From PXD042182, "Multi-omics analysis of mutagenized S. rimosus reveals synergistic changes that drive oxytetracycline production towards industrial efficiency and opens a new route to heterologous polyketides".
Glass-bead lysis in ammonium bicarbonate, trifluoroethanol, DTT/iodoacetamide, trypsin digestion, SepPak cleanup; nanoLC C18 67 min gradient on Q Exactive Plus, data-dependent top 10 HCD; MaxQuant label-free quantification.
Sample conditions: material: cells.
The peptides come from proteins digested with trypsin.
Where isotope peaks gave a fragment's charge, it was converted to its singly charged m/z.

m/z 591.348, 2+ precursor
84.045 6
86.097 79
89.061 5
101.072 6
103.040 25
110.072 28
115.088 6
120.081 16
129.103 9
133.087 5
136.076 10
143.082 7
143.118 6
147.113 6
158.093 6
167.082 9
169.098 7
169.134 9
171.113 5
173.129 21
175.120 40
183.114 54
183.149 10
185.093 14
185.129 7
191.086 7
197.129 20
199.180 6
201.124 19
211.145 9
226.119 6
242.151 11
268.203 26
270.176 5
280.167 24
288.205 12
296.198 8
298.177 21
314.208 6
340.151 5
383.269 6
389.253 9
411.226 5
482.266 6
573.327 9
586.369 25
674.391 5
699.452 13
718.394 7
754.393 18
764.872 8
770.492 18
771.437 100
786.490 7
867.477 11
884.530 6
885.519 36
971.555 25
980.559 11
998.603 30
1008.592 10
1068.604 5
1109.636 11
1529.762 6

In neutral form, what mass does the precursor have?
In daltons, 1180.681, from (m/z − 1.00728) × 2.

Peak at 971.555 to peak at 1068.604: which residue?
The gap amounts to 97.049; the matching residue is proline (P) at residue mass 97.053.

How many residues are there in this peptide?
11 residues in total.

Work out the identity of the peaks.
86.10: immonium L/I, 158.09: y1-NH3, 175.12: y1, 183.15: a2, 211.15: b2, 280.17: b3-H2O, 298.18: b3, 389.25: y3, 674.39: y6, 771.44: y7, 884.53: y8, 971.56: y9, 1068.60: y10

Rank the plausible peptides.
LPSLPAVDLTR
Est. probability: 99%

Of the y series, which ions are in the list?
y1, y3, y6, y7, y8, y9 and y10.

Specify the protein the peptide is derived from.
ATP-dependent protease La (LON) domain protein (SRIMR7_30765, A0ABY3Z8D6), residues 254 to 264.

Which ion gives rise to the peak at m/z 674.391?
Ion: y6. m/z: 674.391. Corresponds to the last 6 residues (AVDLTR), charge 1+.

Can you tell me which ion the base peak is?
The ion y7 accounts for m/z 771.437: the last 7 residues (PAVDLTR), charge 1+.